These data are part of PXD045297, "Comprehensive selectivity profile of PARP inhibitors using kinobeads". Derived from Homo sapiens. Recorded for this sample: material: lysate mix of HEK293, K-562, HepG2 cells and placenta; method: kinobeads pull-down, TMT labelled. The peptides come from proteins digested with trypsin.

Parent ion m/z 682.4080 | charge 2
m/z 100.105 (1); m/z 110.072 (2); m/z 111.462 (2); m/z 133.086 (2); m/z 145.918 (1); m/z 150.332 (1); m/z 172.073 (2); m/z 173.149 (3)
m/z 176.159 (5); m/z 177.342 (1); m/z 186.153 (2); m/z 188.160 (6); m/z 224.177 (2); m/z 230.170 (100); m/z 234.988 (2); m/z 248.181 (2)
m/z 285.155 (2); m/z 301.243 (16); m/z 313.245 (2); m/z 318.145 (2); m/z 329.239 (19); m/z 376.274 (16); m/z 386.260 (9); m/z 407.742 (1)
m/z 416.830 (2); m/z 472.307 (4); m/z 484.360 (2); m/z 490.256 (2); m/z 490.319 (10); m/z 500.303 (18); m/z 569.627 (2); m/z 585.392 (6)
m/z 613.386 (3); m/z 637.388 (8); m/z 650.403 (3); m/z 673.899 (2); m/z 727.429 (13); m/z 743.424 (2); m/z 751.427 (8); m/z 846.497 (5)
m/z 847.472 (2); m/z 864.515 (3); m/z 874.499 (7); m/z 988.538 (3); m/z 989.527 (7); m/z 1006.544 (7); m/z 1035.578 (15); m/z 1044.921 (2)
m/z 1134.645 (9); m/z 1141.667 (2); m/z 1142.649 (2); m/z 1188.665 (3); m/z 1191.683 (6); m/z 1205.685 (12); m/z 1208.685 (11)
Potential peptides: {"(tmt)-VGNLNFNK(tmt)": 0.99}
Monoisotopic mass: 1362.8025 Da
Explained intensity: 70%
Protein: Nucleolin (NCL, P19338)
Position in protein: 311-318
Organism: Homo sapiens
Peptide ends: one end was not made by the enzyme
Matched peaks:
y1 +K(tmt) 376.27
y2 +N 490.32
y3 +F 637.39
y4 +N 751.43
y5 +L 864.52
y7 +GN 1035.58
b1 +(tmt)-V 329.24
b2 +G 386.26
b3 +N 500.30
b4 +L 613.39
b5 +N 727.43
b6 +F 874.50
b7 +N 988.54
a1 301.24
a3 472.31
a4 585.39
a6 846.50
prec-NH3++ 673.90
internal GN 172.07
internal GNL 285.16
intact tag 230.17